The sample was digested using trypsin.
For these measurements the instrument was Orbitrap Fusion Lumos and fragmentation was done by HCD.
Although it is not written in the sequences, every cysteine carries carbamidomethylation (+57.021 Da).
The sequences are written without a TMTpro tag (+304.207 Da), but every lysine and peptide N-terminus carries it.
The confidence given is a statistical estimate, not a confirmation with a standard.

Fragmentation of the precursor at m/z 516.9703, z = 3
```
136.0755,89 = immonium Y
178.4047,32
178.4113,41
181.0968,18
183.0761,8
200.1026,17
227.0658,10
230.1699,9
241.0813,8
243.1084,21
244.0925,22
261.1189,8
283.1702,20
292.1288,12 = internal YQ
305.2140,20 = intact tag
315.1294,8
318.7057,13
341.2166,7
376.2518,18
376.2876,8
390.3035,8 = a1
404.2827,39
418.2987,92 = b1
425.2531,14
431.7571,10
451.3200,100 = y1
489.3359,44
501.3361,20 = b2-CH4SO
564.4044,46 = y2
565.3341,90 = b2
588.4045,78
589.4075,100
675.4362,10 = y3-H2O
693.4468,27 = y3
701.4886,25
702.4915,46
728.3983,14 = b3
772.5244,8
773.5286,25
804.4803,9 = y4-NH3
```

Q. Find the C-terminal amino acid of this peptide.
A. Lysine, symbol K.

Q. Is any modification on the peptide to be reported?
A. Yes. Mods: oxidation on M2.

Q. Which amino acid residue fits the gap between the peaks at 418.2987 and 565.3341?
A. For a gap of 147.0354, the match is methionine (M) with oxidation, with residue mass 147.0354.

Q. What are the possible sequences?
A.
1) LM[Oxidation]YQELK, probability 99%

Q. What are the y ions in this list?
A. y1, y2 and y3.

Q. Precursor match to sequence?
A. Calculated m/z 516.9699 implies an error of +0.8 ppm.

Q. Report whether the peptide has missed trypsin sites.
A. No site was missed.

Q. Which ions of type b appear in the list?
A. b1, b2 and b3.